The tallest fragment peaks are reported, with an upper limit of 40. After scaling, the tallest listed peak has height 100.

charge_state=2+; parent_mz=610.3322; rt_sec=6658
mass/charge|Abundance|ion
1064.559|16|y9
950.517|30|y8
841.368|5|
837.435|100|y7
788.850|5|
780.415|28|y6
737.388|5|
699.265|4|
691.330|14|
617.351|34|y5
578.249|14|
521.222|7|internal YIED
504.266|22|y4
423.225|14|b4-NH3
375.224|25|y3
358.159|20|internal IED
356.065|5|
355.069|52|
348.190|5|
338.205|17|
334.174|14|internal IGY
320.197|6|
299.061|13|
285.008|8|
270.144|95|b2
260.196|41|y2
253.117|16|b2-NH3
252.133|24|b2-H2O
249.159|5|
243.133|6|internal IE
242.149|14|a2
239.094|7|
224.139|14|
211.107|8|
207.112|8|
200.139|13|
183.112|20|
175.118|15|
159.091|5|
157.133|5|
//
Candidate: (+42.01)-LNIGYIEDLK
Certainty: secure, 99%
Calculated monoisotopic mass: 1218.6496 Da
Mass error: +0.2 ppm
Precursor neutral mass: 1218.650 Da

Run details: Organism: Homo sapiens. Recorded for this sample: material: monocyte culture supernatant (secretome); method: SDS-PAGE in-gel digest, nanoLC-MS/MS Q Exactive HCD, label-free. The peptides come from proteins digested with trypsin. Fragmented by HCD.